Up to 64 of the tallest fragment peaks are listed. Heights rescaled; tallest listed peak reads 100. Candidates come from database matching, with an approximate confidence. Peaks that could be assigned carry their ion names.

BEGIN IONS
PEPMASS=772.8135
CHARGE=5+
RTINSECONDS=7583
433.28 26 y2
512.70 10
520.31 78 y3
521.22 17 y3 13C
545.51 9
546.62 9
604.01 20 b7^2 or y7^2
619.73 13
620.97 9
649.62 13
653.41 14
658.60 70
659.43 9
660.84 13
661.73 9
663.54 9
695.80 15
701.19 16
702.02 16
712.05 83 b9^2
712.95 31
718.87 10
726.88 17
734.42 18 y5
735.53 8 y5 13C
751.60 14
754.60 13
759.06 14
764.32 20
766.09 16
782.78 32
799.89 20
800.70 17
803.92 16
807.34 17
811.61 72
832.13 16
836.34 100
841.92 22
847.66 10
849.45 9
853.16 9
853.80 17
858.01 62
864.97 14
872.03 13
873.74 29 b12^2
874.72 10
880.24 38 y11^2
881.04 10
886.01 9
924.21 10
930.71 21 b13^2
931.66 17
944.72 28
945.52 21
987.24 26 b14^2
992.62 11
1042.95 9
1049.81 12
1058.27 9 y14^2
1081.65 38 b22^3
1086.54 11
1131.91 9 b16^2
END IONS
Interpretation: [TMT6plex]-K[TMT6plex]LMSSNSTDLPLNIEC[Carbamidomethyl]FMNDK[TMT6plex]DVSGK[TMT6plex] (almost certain)
Molecular formula: C155[13C]16H283N37[15N]4O52S3
Precursor error: -0.8 ppm
Explained intensity: 30%
Cleavages seen: 10 of 25
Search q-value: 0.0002
From protein: Heat shock protein 105 kDa (HSPH1, Q92598)
Position in protein: 275-300
Order not fixed by the main ion series: K1-D9, L10-L12, F17-K21, G25-K26

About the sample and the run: Species: Homo sapiens. Conditions of this sample: fraction: 2. The peptides result from digestion with trypsin. The fragmentation method was CID, and the measurements were made on Orbitrap Fusion Lumos. Expect fragment mass errors of up to 0.5 m/z.